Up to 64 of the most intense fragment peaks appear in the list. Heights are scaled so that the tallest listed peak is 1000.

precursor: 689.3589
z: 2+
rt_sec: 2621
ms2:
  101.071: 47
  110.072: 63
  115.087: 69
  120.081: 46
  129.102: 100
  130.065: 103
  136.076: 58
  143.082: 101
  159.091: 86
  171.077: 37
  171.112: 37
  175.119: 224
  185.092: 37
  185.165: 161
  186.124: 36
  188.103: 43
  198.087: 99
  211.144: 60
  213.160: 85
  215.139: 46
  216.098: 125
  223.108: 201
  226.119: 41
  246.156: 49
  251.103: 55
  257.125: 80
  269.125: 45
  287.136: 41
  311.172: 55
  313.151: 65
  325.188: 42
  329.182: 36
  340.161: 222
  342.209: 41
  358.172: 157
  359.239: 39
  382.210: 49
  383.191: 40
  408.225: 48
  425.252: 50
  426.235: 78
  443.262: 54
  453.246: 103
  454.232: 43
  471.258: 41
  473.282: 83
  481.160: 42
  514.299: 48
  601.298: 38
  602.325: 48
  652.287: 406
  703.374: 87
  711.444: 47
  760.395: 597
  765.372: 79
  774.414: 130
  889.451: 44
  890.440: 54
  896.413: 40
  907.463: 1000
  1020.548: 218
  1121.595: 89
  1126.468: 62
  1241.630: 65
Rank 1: AANTLFGTENLAR (confident)
Monoisotopic mass: 1376.7048 Da | Intensity explained: 61% | Bonds covered: 11 of 12 | Species: Frankia alni | Residues the ladder does not order: none
Fragment assignments: 115.087: a2, 120.081: Imm-F, 143.082: b2, 175.119: y1, 188.103: int(NT-CO), 198.087: int(NT-H2O), 215.139: int(TL), 216.098: int(NT), 246.156: y2, 257.125: b3, 269.125: int(ANT-H2O), 287.136: int(ANT), 311.172: int(NTL-H2O), 329.182: int(NTL), 340.161: b4-H2O, 358.172: b4, 359.239: y3, 443.262: a5, 453.246: b5-H2O, 454.232: y8++, 471.258: b5, 473.282: y4, 601.298: b6-NH3, 602.325: y5, 703.374: y6, 760.395: y7, 889.451: y8-H2O, 890.440: y8-NH3, 907.463: y8, 1020.548: y9, 1121.595: y10

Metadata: Biological source: Frankia alni ACN14a. Sample details: strain: ACN14a. The proteins underwent trypsin digestion. Mass spectrometer: Q Exactive.